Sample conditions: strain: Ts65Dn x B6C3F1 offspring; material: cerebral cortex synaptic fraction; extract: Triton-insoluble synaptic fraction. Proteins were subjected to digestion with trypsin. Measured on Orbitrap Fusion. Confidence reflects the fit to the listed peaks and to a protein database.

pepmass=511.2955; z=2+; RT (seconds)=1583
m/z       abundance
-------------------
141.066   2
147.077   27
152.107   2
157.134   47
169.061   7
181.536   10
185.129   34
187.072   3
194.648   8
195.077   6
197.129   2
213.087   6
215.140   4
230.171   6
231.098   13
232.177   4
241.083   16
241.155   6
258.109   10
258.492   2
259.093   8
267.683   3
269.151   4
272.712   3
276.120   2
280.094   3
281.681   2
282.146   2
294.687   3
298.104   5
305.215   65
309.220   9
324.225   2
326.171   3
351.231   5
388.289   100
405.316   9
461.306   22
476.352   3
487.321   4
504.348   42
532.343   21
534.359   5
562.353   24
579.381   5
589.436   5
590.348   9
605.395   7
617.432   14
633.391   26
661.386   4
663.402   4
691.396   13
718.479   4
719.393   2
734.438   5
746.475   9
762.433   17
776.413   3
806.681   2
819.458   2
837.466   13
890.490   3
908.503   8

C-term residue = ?
A = alanine.

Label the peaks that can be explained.
y2 (147.077); a2 (157.134); b2 (185.129); y3-H2O (258.109); y3 (276.120); cleaved tag (305.215); a3 (589.436); b3 (617.432); int AK(tmtpro)E (633.391); int K(tmtpro)EE (691.396); a4 (718.479); b4 (746.475); int AK(tmtpro)EE (762.433); y5-H2O (819.458); y5 (837.466); y6-H2O (890.490); y6 (908.503)

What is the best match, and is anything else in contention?
IAK(tmtpro)EEGA - fairly confident